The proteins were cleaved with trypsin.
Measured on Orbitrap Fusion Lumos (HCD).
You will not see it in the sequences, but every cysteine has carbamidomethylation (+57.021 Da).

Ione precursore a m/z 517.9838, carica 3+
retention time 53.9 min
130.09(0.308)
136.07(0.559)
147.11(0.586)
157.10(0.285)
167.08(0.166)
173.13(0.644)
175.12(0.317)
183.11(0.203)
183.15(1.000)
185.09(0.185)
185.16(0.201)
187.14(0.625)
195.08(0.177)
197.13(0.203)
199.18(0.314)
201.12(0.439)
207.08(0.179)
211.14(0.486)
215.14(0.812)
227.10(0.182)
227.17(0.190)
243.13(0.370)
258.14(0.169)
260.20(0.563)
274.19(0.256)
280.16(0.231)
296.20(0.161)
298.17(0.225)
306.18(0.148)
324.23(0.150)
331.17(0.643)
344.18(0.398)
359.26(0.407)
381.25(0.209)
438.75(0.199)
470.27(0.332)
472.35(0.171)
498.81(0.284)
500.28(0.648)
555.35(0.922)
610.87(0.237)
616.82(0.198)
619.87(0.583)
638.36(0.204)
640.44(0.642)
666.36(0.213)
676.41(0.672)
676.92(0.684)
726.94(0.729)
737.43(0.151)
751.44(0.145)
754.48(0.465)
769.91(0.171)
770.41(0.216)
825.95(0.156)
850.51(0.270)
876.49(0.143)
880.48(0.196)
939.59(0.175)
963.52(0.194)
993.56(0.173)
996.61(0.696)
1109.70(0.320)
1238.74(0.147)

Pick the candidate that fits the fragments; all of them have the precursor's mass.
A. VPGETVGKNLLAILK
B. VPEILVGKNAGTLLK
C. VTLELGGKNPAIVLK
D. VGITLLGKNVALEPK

(C)
The counts of b and y ions that match are 5 for A, 5 for B, 16 for C and 3 for D.

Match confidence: 0.99
Fragment assignments: 147.11 y1; 260.20 y2; 359.26 y3; 472.35 y4; 640.44 y6; 754.48 y7; 939.59 y9; 996.61 y10; 498.81 y10++; 1109.70 y11; 555.35 y11++; 1238.74 y12; 619.87 y12++; 676.41 y13++; 726.94 y14++; 201.12 b2; 130.09 y1-NH3; 610.87 y12-H2O++; 183.11 b2-H2O; 296.20 b3-H2O; 173.13 a2; 187.14 int(TL-CO); 197.13 int(TL-H2O); 215.14 int(TL); 243.13 int(LE); 344.18 int(TLE); 381.25 int(PAIV); 676.92 y13++ isotope